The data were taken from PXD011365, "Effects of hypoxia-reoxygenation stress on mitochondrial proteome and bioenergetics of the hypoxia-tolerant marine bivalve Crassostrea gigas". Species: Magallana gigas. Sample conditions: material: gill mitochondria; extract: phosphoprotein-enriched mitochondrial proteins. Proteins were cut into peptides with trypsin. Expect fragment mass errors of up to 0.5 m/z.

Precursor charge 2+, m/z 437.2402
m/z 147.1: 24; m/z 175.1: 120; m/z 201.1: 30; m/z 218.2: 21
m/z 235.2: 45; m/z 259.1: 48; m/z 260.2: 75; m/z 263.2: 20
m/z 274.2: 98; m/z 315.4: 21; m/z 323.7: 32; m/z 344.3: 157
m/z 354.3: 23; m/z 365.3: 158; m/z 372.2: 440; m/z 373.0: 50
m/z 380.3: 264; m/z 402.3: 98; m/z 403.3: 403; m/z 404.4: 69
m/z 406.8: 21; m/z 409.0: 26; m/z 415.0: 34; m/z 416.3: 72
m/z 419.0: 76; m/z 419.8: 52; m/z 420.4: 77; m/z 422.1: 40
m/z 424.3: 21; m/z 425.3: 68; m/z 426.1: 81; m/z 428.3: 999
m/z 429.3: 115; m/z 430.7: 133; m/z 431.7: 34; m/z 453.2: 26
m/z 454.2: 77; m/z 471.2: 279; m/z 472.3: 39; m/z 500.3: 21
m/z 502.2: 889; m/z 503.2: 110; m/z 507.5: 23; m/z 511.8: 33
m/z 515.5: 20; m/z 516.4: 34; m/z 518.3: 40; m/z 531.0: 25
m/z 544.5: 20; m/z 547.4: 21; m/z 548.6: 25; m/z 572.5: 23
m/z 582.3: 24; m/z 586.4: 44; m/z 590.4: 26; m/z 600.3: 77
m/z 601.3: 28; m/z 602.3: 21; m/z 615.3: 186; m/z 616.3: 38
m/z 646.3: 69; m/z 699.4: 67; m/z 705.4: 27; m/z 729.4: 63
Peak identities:
175.1,y1
274.2,y2
403.3,y3
502.2,y4
615.3,y5
729.4,y6
365.3,y6(2+)
259.1,b3
372.2,b4
471.2,b5
600.3,b6
699.4,b7
453.2,b5-H2O
454.2,b5-NH3
582.3,b6-H2O
428.3,precursor-H2O(2+)
373.0,b4 13C
404.4,y3 13C
472.3,b5 13C
503.2,y4 13C
601.3,b6 13C
616.3,y5 13C
Peptide call: GSNLVEVR
Assignment confidence: very likely, 90%
Elemental formula: C36H64N12O13; Error: -6.6 ppm; Bond coverage: 6 of 7; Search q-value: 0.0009